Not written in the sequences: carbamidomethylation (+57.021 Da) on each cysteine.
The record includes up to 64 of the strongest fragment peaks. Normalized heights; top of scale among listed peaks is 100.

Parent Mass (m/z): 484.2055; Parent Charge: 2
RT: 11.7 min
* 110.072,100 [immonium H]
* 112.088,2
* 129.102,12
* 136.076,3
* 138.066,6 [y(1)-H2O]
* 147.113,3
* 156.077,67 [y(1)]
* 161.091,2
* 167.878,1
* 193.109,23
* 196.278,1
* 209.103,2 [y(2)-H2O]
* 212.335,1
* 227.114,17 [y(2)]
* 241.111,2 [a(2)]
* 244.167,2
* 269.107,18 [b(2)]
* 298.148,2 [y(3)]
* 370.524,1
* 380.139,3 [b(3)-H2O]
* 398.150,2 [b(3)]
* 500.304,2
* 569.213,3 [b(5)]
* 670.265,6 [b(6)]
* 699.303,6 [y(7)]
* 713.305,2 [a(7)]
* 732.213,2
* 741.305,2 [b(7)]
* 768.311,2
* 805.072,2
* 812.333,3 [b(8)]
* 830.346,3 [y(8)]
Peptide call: HMEGNTAAH
Confidence in the match: very high
PTMs: none | Mass error: -1.4 ppm | Share of listed intensity explained: 81% | Cleavages seen: 7 of 8 | Neutral mass: 966.396 Da | Termini: one end was not made by the enzyme

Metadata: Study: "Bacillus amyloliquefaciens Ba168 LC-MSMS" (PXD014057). Sample from Bacillus amyloliquefaciens. The sample: strain: Ba168 (CGMCC 6462); material: culture supernatant proteins; medium: inorganic nitrogen medium (glucose, ammonium sulfate); time: 72 h; extract: ammonium sulfate precipitate, tryptic digest. Proteins were cut into peptides with trypsin. The instrument in this experiment was Q Exactive.